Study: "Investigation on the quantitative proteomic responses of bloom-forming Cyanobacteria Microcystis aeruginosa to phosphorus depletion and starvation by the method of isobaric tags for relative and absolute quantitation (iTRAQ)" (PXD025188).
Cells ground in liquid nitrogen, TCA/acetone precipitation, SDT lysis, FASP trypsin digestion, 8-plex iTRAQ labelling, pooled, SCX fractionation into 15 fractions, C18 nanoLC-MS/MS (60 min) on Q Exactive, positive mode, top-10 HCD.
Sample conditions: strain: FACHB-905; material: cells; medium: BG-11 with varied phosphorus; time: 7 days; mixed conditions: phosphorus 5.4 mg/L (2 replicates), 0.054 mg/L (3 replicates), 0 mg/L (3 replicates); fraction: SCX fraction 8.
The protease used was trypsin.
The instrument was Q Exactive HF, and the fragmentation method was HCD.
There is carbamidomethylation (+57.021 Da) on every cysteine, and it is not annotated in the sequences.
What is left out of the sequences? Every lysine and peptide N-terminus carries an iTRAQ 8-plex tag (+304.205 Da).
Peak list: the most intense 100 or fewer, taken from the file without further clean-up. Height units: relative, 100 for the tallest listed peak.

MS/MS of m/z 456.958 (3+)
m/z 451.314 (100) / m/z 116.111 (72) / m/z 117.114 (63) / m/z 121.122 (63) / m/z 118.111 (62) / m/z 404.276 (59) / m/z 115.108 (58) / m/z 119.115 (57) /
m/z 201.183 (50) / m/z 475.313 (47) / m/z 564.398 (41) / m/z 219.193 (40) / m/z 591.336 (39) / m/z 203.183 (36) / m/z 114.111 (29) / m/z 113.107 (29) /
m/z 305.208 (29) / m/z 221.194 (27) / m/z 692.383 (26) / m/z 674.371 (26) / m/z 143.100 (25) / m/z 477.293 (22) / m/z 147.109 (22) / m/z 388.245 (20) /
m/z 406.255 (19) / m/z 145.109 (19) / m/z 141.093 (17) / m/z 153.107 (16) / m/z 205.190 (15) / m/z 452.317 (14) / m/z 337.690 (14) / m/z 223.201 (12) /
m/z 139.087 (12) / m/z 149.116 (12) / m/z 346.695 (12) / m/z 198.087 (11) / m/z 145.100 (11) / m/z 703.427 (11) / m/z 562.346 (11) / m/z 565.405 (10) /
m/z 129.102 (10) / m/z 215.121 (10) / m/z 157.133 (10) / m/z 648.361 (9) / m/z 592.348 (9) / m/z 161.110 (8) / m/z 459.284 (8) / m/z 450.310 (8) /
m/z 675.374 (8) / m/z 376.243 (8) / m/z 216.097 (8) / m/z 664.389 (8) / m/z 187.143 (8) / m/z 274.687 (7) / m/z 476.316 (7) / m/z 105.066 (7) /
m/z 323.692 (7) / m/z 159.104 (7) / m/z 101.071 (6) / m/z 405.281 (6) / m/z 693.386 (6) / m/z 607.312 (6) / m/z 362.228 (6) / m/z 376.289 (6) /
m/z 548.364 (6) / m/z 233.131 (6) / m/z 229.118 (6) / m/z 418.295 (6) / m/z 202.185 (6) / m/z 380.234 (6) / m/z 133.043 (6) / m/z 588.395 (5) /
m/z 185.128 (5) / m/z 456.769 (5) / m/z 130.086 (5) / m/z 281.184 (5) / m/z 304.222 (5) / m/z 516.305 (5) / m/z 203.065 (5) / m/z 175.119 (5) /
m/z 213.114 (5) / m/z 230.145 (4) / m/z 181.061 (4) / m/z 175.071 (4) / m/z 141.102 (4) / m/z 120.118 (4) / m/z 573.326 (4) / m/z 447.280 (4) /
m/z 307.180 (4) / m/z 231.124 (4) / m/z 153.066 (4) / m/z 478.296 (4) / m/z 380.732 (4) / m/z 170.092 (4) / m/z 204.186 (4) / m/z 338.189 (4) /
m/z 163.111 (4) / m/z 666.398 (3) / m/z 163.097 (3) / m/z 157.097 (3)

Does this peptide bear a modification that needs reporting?
Negative.

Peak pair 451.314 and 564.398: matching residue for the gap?
The peaks are 113.084 apart, matching leucine or isoleucine (L/I) with residue mass 113.084.

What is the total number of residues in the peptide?
The peptide is 7 residues long.

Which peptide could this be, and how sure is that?
1. TANTIIK [99%]

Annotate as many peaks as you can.
y1 = 451.314 | y2 = 564.398 | b1 = 406.255 | b2 = 477.293 | b3 = 591.336 | b4 = 692.383 | b2-H2O = 459.284 | b3-H2O = 573.326 | b4-H2O = 674.371 | a4 = 664.389 | whole tag = 305.208 | reporter = 113.107 | reporter = 114.111 | reporter = 115.108 | reporter = 116.111 | reporter = 117.114 | reporter = 118.111 | reporter = 119.115 | reporter = 120.118 | reporter = 121.122 | y1 isotope = 452.317 | b2 isotope = 478.296 | y2 isotope = 565.405 | b4-H2O isotope = 675.374 | b4 isotope = 693.386

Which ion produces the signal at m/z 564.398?
Identity of m/z 564.398: y2 - the last 2 residues (IK), charge 1+.

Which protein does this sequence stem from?
ABC-type urea transport system substrate-binding protein (MAE_06220, B0JPD3), residues 199 to 205.